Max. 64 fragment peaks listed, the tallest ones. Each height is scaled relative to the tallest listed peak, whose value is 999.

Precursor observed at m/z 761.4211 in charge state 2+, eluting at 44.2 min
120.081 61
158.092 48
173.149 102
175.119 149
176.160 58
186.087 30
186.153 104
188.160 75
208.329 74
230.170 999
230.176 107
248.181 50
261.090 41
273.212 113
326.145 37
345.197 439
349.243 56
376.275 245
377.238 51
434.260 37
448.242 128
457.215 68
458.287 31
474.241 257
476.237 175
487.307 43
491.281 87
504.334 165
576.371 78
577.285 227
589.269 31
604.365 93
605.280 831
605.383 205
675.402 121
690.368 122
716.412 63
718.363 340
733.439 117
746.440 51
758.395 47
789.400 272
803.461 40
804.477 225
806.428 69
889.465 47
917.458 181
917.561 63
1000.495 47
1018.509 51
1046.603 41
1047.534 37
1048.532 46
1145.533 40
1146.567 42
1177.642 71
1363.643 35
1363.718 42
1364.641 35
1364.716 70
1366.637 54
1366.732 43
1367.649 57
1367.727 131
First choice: [TMT6plex]-DMEIAQTQK[TMT6plex], confident
Mods: a TMT 6/10/11-plex tag on the N-terminus and a TMT 6/10/11-plex tag on K9; Calculated monoisotopic mass: 1520.8274 Da; Share of listed intensity explained: 66%; Protein's organism: Homo sapiens; Precursor neutral mass: 1520.828 Da; Residues whose order the peaks leave open: none
Ions assigned:
230.170 → cleaved tag
261.090 → int(ME)
345.197 → b_1
376.275 → y_1
448.242 → a_2
476.237 → b_2
487.307 → y_2-NH3
504.334 → y_2
577.285 → a_3
605.280 → b_3
605.383 → y_3
690.368 → a_4
716.412 → y_4-NH3
718.363 → b_4
733.439 → y_4
789.400 → b_5
804.477 → y_5
889.465 → a_6
917.458 → b_6
917.561 → y_6
1000.495 → b_7-H2O
1018.509 → b_7
1046.603 → y_7
1146.567 → b_8
1177.642 → y_8
Another precursor seems to contribute: [TMT6plex]-FGGLAAGEDNGQR (2+, m/z 760.89): y_1 175.119, b_2 434.260, y_4 474.241, b_3 491.281, y_5 589.269, b_4 604.365, b_5 675.402, b_6 746.440, b_7 803.461, b_9 1047.534

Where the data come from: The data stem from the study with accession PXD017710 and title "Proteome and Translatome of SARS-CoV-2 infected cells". The sample was prepared from Homo sapiens. The sample: run type: fraction series; material: cells; fraction: 3. The proteins underwent trypsin digestion. Tandem mass spectra were obtained on Q Exactive HF by means of HCD fragmentation.